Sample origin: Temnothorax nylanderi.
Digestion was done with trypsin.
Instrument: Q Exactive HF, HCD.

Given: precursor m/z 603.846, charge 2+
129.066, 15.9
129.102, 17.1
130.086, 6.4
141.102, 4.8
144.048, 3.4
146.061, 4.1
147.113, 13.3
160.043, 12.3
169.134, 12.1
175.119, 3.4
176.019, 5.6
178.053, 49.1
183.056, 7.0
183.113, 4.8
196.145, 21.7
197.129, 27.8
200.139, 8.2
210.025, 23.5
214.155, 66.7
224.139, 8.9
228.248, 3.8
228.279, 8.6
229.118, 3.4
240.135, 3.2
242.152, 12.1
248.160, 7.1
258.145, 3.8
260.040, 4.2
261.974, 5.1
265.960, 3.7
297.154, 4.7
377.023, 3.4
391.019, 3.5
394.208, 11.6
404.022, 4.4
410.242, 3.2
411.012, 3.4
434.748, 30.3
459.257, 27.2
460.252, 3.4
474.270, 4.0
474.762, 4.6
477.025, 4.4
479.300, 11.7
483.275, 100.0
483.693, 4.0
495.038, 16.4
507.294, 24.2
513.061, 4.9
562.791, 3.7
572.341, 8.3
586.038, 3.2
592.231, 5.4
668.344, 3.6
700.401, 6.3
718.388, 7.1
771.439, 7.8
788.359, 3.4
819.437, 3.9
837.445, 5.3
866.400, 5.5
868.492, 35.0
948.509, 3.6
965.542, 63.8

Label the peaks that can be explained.
mz,ion
147.113,y1
248.160,y2
459.257,y4
572.341,y5
700.401,y6
771.439,y7
868.492,y8
434.748,y8 2+
965.542,y9
483.275,y9 2+
242.152,b2
507.294,b5
129.102,y1-H2O
130.086,y1-NH3
948.509,y9-NH3
474.270,y9-H2O 2+
474.762,y9-NH3 2+
224.139,b2-H2O
214.155,a2
479.300,a5
297.154,internal-PAQ
394.208,internal-PPAQ
410.242,internal-PAQL

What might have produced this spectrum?
1. QIPPAQLPNTK (confidence 0.99)

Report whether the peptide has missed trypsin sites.
No.

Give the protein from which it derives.
Uncharacterized protein LOC112465267 isoform X1 (LOC112465267, A0A6J1R0J8, Temnothorax curvispinosus), residues 533 to 543 (not unique: other genes encoding it, 1).

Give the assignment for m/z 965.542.
The ion y9 accounts for m/z 965.542: the last 9 residues (PPAQLPNTK), charge 1+.

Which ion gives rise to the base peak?
Ion y9 2+ is the peak at m/z 483.275: the last 9 residues (PPAQLPNTK), charge 2+.